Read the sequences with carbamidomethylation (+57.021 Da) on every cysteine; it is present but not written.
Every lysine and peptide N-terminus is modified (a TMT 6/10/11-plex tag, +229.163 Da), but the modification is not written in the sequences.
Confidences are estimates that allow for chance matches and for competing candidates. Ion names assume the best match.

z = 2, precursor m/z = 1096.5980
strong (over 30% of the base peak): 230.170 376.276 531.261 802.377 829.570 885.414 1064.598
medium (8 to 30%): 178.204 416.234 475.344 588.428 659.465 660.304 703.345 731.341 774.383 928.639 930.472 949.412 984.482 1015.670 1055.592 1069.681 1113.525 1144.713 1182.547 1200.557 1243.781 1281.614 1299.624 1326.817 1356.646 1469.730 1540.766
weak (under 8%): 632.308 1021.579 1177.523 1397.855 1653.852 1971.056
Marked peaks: 230.170 is intact tag, 376.276 is y1+, 416.234 is b2+, 475.344 is y2+, 531.261 is b3+, 588.428 is y3+, 632.308 is a4+, 659.465 is y4+, 660.304 is b4+, 703.345 is a5+, 731.341 is b5+, 774.383 is a6+, 802.377 is b6+, 829.570 is y6+, 885.414 is b7-CH4SO+, 928.639 is y7+, 949.412 is b7+, 984.482 is b8-CH4SO+, 1015.670 is y8+, 1064.598 is prec-CH4SO++, 1113.525 is b9-CH4SO+, 1144.713 is y9+, 1177.523 is b9+, 1200.557 is b10-CH4SO+, 1243.781 is y10+, 1299.624 is b11-CH4SO+, 1326.817 is y11-CH4SO+, 1356.646 is b12-CH4SO+, 1397.855 is y12-CH4SO+, 1469.730 is b13-CH4SO+, 1540.766 is b14-CH4SO+, 1653.852 is b15-CH4SO+
Best hit: GEDEAAM[+15.9949]VESVGLALVK
Certainty: 99%
Modifications: oxidation on M7 | Calculated monoisotopic mass: 2191.1812 Da | Error: +0.1 ppm | Bond coverage: 14 of 16 | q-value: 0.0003 | Protein: Bifunctional UDP-N-acetylglucosamine 2-epimerase/N-acetylmannosamine kinase (Gne, Q91WG8) | Position in protein: 78-94

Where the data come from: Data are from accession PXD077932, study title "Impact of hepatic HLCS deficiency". The sample was sourced from Mus musculus. Sample conditions: run type: fraction series; material: liver; genotype: Hlcs floxed; time: 24 h fasted; tmt mix: eGFP-injected control and iCre-injected Hlcs liver knockout; fraction: 14. Peptides were generated by digestion with trypsin. Measured on Orbitrap Fusion Lumos (HCD).